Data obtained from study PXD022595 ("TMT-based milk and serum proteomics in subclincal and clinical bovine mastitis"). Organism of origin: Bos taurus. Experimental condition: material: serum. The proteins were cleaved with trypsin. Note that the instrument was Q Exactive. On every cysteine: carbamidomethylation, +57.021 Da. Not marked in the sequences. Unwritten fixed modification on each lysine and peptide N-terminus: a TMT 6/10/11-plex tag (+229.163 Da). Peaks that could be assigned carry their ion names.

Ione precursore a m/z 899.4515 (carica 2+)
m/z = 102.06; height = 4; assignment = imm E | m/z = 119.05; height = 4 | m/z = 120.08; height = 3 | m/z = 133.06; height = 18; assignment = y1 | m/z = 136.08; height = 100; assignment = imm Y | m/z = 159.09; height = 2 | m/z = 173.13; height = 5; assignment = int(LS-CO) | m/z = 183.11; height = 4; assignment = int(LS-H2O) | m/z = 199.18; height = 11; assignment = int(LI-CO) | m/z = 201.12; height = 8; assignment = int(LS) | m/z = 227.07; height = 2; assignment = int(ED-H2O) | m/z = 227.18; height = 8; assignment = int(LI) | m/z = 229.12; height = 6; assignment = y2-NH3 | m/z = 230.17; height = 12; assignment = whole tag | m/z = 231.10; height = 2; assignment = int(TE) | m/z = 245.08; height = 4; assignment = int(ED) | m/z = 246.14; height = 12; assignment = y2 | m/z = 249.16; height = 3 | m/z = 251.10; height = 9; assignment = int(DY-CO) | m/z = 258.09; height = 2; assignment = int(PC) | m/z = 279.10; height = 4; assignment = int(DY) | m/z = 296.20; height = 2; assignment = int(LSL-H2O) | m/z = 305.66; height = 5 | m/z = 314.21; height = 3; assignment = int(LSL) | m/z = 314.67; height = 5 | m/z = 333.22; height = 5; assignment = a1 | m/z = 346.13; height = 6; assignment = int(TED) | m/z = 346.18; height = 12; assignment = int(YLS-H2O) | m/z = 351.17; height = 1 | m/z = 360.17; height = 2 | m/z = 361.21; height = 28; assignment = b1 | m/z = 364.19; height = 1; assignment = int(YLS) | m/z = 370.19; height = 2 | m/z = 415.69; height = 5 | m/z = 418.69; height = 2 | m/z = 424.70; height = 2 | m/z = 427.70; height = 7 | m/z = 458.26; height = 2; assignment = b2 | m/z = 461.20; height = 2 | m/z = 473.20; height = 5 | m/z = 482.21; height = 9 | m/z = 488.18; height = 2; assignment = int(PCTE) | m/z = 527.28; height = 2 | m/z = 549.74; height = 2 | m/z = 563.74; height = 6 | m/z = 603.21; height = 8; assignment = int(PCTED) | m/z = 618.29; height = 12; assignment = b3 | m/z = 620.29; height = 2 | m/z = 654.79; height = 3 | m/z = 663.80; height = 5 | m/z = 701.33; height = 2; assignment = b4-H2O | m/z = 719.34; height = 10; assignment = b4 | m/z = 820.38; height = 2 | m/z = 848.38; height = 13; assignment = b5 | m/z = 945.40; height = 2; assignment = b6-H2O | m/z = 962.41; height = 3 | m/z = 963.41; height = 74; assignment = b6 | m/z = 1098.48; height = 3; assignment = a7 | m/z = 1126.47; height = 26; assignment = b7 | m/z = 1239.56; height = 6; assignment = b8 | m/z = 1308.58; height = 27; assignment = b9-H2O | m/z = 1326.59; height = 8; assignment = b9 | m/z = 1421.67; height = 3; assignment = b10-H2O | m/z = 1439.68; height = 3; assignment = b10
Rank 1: MPCTEDYLSLILN
Confidence: 0.99
Mods: only the fixed ones | Formula: C76[13C]4H129N16[15N]O25S2 | Calculated mass: 1796.8891 Da | Protein: Albumin (ALB, P02769) | Peptide ends: one end was not made by the enzyme